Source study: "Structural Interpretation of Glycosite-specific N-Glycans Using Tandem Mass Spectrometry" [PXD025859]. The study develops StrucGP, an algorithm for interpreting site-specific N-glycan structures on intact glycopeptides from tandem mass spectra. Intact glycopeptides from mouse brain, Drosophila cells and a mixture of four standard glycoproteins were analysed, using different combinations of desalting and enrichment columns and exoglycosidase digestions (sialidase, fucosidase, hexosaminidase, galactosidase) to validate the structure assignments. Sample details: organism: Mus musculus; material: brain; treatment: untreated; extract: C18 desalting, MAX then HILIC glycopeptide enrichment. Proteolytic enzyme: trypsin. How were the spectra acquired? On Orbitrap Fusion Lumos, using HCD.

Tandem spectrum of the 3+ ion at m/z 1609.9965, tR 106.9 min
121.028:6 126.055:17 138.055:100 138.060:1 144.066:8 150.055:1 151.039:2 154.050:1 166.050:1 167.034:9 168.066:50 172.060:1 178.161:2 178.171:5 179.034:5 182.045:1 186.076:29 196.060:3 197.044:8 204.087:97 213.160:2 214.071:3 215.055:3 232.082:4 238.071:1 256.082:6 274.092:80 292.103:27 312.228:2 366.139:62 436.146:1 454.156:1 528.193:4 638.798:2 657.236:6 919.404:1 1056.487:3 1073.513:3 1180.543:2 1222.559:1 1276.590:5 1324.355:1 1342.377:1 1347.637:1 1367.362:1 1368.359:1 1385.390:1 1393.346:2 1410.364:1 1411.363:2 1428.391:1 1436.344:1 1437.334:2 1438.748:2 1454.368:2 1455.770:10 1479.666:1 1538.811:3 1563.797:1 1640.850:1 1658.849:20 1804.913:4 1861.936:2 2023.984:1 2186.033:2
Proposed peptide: VLVAPPSEEAN(+3372.19)TTK - 90%
Molecular formula: C192H315N25O116; Backbone bonds with an ion: 3 of 13; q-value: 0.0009; Source protein: Excitatory amino acid transporter 2 (Slc1a2, P43006); Observed mass: 4826.968 Da; Order not fixed by the main ion series: V1-L2, P5-K14
Assigned peaks:
ion	m/z
HexNAc fragment	138.06
HexNAc fragment	144.07
HexNAc-2H2O	168.07
HexNAc-H2O	186.08
HexNAc	204.09
b(2)	213.16
NeuAc-H2O	274.09
NeuAc	292.10
b(3)	312.23
HexHexNAc	366.14
Hex2HexNAc	528.19
HexHexNAcNeuAc	657.24
y(10)-NH3	1056.49
y(10)	1073.51
Y0	1455.77
Y1	1658.85
Y1+Fuc	1804.91
Y2	1861.94
Y3	2023.98
Y4	2186.03